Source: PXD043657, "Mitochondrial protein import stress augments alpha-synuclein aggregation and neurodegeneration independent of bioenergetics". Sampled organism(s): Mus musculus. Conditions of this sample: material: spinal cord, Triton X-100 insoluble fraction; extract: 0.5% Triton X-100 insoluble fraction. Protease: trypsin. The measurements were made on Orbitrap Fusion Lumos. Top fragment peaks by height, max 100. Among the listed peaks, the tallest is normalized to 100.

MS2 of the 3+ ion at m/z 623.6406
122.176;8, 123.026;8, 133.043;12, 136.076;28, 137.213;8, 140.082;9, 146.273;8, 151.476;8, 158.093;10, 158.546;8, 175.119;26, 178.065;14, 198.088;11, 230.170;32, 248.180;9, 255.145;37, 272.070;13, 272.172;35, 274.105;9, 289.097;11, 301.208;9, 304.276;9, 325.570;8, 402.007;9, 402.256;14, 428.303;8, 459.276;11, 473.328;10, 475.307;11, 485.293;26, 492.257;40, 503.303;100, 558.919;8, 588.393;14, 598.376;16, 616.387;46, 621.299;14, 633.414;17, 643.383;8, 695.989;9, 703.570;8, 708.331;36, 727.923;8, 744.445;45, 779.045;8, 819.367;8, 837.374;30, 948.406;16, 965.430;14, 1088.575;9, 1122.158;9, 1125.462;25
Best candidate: [TMT6plex]-TATLQC[Carbamidomethyl]QESEGYPR (99%)
Modifications: a TMT 6/10/11-plex tag on the N-terminus and carbamidomethylation on C6
Formula: C75[13C]4H126N21[15N]O28S
Theoretical neutral mass: 1867.8937 Da
Precursor error: +3.3 ppm
Matched intensity: 72%
Backbone bonds with an ion: 11 of 13
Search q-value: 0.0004
Protein match: Junctional adhesion molecule C (Jam3, Q9D8B7)
Taxon: Mus musculus
Precursor neutral mass: 1867.900 Da
Stretches of unproven order: T1-A2, G11-Y12
Ion assignments:
503.30 → b3
616.39 → b4
744.45 → b5
492.26 → y4
255.15 → y2-NH3
708.33 → y6
272.17 → y2
230.17 → whole tag
837.37 → y7
136.08 → immonium Y
485.29 → b3-H2O
175.12 → y1
1125.46 → y9
598.38 → b4-H2O
948.41 → y8-NH3
621.30 → y5
402.26 → b2
965.43 → y8
588.39 → a4
133.04 → immonium C(cam)
475.31 → a3
289.10 → internal QC[Carbamidomethyl]
158.09 → y1-NH3
274.11 → internal SEG
819.37 → y7-H2O